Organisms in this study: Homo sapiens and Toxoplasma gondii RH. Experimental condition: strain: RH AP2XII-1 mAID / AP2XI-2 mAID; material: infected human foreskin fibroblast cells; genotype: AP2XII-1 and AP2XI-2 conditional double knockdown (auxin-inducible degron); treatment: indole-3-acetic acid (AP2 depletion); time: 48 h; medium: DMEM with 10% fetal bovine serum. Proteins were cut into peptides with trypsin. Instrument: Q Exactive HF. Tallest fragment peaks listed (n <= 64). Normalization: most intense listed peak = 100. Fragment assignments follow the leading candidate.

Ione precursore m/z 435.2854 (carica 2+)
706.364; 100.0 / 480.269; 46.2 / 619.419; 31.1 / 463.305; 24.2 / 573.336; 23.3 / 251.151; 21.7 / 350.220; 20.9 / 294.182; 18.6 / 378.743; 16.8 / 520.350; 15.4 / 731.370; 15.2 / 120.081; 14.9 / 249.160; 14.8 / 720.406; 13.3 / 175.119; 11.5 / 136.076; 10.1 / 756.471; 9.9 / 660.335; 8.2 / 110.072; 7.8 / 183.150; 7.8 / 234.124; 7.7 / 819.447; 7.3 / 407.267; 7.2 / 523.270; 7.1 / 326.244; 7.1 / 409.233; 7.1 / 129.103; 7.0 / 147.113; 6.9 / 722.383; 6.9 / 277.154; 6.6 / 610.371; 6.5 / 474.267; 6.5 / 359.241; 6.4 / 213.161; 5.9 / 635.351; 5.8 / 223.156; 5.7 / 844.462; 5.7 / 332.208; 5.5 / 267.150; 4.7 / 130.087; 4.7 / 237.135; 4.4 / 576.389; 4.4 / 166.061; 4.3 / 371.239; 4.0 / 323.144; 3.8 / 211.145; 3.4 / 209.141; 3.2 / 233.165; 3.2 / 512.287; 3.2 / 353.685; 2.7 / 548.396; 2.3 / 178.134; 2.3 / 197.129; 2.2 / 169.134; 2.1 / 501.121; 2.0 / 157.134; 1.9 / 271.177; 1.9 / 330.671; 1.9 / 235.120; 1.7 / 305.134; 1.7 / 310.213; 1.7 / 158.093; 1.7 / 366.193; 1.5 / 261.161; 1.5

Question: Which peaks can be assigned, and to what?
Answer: 147.113 -> y(1) +K, 294.182 -> y(2) +F, 407.267 -> y(3) +L, 520.350 -> y(4) +L, 619.419 -> y(5) +V, 310.213 -> y(5)²⁺, 378.743 -> y(6)²⁺ +H, 251.151 -> b(2) +LH, 350.220 -> b(3) +V, 463.305 -> b(4) +L, 576.389 -> b(5) +L, 129.103 -> y(1)-H2O, 130.087 -> y(1)-NH3, 277.154 -> y(2)-NH3, 332.208 -> b(3)-H2O, 223.156 -> a(2), 548.396 -> a(5), 326.244 -> internal VLL, 110.072 -> imm. H, 120.081 -> imm. F

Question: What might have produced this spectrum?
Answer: LHVLLFK
Match probability: 99%
Looks chimeric with: FFVDALR/2 at m/z 434.24, with 175.119 -> y(1), 359.241 -> y(3), 474.267 -> y(4), 573.336 -> y(5), 720.406 -> y(6)